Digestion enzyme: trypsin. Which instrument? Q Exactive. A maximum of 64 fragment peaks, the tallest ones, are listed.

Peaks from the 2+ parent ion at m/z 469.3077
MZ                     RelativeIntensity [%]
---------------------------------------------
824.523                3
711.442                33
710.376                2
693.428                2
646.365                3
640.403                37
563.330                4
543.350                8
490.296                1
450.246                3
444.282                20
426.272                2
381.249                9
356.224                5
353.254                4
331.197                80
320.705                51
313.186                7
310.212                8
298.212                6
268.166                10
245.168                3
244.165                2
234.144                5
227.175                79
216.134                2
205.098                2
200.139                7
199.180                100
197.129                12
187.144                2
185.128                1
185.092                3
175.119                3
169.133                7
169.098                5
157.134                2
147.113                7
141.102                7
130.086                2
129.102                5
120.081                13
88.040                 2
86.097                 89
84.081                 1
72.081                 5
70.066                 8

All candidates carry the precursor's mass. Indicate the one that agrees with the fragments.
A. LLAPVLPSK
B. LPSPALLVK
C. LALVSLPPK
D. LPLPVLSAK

A, sequence LLAPVLPSK. Series b and y, matched ions: 12 for A, 2 for B, 7 for C and 2 for D.

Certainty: 0.99
Fragment matches:
ion	m/z
Imm-P	70.07
Imm-V	72.08
Imm-K-NH3	84.08
Imm-L/I	86.10
y1-H2O	129.10
y1-NH3	130.09
int AP-CO	141.10
y1	147.11
int LA-CO	157.13
int AP	169.10
int PV-CO	169.13
int PS	185.09
int LA	185.13
int PV	197.13
a2	199.18
y2-H2O	216.13
b2	227.18
y2	234.14
int APV	268.17
b3	298.21
int PVL	310.21
y3-H2O	313.19
y6^2+	320.71
y3	331.20
y7^2+	356.22
int LAPV	381.25
y4-H2O	426.27
y4	444.28
y5	543.35
y6	640.40
y7-H2O	693.43
y7	711.44
y8	824.52